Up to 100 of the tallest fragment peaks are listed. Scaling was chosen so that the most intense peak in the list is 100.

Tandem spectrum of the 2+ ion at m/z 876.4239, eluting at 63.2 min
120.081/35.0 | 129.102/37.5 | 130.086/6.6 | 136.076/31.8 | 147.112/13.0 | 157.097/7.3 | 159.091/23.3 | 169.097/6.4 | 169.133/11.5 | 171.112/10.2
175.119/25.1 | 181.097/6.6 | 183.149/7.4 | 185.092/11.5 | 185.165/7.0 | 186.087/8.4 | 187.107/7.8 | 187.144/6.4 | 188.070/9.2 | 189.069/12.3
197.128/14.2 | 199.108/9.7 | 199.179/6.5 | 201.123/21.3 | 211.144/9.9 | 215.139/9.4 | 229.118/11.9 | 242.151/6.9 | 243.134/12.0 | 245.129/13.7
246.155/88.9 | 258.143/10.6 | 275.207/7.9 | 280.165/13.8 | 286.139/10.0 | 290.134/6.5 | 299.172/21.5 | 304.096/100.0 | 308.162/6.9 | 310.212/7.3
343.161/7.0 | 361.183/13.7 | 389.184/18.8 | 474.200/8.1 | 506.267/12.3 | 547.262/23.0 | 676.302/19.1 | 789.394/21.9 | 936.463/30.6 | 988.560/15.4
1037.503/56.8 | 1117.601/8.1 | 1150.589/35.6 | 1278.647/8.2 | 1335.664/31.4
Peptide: MGDLGQLTFLEWDAR
Estimated confidence: 99%
Modifications: none | Formula: C78H118N20O24S | Calculated monoisotopic mass: 1750.8349 Da | Mass error: -0.9 ppm | Share of listed intensity explained: 68% | Backbone bonds with an ion: 13 of 14 | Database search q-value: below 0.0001 | From protein: NADH dehydrogenase [ubiquinone] 1 alpha subcomplex subunit 9, mitochondrial (Ndufa9, Q9DC69) | Species: Mus musculus | Neutral mass: 1750.833 Da | Peptide ends: one end was not made by the enzyme
Ion assignments: 304.096 = b3, 246.155 = y2, 1037.503 = y8, 1150.589 = y9, 120.081 = imm. F, 1335.664 = y11, 936.463 = y7, 175.119 = y1, 159.091 = imm. W, 547.262 = y4, 789.394 = y6, 299.172 = int LGQ, 201.123 = int DL-CO, 676.302 = y5, 197.128 = int LT-H2O, 361.183 = y3, 189.069 = b2, 243.134 = int LE, 229.118 = int DL, 171.112 = int LG, 286.139 = int GDL, 215.139 = int LT, 186.087 = int GQ, 1278.647 = y10, 474.200 = b5, 343.161 = int GDLG, 242.151 = int QL, 187.144 = int LT-CO

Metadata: Sampled organism(s): Mus musculus. Experimental condition: material: kidney mitochondrial membranes; genotype: wild type; health: healthy; time: age 4-5 weeks. The protease here was trypsin. Instrument: Q Exactive HF, HCD.